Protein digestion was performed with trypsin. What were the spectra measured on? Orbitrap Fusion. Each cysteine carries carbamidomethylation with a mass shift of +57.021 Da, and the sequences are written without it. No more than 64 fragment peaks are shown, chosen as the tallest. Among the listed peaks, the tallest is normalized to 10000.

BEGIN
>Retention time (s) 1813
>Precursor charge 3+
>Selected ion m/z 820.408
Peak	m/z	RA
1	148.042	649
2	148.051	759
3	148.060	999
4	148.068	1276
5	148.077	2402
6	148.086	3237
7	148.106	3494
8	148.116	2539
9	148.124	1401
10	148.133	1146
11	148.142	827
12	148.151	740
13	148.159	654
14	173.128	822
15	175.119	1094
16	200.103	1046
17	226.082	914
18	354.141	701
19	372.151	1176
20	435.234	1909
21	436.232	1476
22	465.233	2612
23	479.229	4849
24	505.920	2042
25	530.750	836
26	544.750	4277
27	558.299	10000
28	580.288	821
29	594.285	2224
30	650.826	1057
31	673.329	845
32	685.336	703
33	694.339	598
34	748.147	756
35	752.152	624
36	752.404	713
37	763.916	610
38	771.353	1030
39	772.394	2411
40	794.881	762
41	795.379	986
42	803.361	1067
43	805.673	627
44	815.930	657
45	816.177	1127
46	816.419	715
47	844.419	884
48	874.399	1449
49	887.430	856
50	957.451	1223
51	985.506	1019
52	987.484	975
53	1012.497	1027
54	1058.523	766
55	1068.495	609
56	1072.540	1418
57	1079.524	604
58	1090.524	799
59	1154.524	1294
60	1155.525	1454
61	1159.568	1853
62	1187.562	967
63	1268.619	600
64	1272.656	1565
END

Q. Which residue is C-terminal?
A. Residue: arginine (R).

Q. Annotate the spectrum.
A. 175.119 y1 +R, 558.299 y5, 673.329 y6 +D, 772.394 y7 +V, 985.506 y9 +NV, 1072.540 y10 +S, 1159.568 y11 +S, 580.288 y11^2, 1272.656 y12 +I, 1012.497 y19^2, 200.103 b2 +AQ, 436.232 b4 +VH, 957.451 b9, 479.229 b9^2, 544.750 b10^2 +M, 1187.562 b11 +V, 594.285 b11^2, 650.826 b12^2 +I, 694.339 b13^2 +S, 794.881 b15^2 +SN, 844.419 b16^2 +V, 803.361 b8-NH3, 685.336 b13-H2O^2, 795.379 b15^2 iso1

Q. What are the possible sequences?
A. AQVHPETGHMVISSNVVDPQTGR
ID confidence: 99%
Competing matches: none

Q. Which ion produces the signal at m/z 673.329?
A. The identity of the m/z 673.329 peak is y6: the last 6 residues (DPQTGR), charge 1+.

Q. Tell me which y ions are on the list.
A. y1, y5, y6, y7, y9, y10, y11, y12 and y19.

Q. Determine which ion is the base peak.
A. m/z 558.299 = y5; the last 5 residues (PQTGR), charge 1+.

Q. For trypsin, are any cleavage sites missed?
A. Zero missed sites.